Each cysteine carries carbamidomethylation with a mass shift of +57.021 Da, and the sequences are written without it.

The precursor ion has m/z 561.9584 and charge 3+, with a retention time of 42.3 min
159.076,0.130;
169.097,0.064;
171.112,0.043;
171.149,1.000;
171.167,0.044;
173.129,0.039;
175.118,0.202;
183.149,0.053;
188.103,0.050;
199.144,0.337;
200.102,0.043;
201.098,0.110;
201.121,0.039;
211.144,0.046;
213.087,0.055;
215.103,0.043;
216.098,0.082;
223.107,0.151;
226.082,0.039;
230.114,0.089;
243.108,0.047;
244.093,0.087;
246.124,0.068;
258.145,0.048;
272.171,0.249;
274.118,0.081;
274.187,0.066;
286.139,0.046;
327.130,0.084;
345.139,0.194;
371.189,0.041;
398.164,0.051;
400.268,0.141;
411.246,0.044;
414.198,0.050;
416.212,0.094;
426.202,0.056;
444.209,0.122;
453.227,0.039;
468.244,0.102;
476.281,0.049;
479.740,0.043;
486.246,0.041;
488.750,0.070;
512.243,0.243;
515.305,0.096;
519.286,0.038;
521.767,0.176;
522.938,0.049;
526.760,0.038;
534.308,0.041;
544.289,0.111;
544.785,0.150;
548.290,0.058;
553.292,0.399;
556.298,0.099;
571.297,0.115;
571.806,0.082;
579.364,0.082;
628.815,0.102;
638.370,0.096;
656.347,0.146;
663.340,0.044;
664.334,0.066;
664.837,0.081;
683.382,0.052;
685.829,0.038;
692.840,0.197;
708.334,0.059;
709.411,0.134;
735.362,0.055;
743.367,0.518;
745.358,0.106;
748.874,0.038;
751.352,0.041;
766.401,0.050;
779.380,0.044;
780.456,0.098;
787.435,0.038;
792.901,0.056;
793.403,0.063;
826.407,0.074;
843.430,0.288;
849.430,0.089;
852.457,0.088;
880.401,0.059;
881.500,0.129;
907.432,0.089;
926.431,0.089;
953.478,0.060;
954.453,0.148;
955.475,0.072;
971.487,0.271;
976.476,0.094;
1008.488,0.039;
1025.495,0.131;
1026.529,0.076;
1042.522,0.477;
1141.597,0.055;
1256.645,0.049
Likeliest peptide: VVTGADVAQVNDDKPR
Est. probability: 0.99
Molecular formula: C70H118N22O26 | Monoisotopic mass: 1682.8588 Da | Precursor mass error: -3.2 ppm | Cleavages seen: 13 of 15 | Neutral mass: 1682.853 Da
Assignments: 171.149 a2 | 743.367 y14^2 | 1042.522 y9 | 199.144 b2 | 843.430 y7 | 971.487 y8 | 272.171 y2 | 175.118 y1 | 692.840 y13^2 | 345.139 int TGAD | 521.767 y9^2 | 954.453 y8-NH3 | 400.268 y3 | 1025.495 y9-NH3 | 159.076 int TG | 571.297 y10^2 | 628.815 y11^2 | 230.114 int TGA | 244.093 int GAD | 664.837 y12^2+i | 826.407 y7-NH3 | 664.334 y12^2 | 793.403 y15^2+i | 953.478 y8-H2O | 792.901 y15^2 | 1141.597 y10 | 414.198 int DVAQ | 258.145 y4^2 | 286.139 int ADV | 215.103 int DV | 200.102 int AQ | 171.112 int VA | 486.246 y8^2 | 173.129 int VT-CO | 201.121 int VT

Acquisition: Biological source: Cricetulus griseus. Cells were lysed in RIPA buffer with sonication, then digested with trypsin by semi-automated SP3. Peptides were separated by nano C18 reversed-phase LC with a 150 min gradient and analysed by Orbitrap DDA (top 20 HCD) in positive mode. Experimental condition: strain: CHO-K1 (monoclonal antibody producing); material: cells; medium: SFM-II; treatment: temperature shift to 31 °C. Digestion enzyme: trypsin. How were the spectra acquired? On Orbitrap Eclipse, using HCD.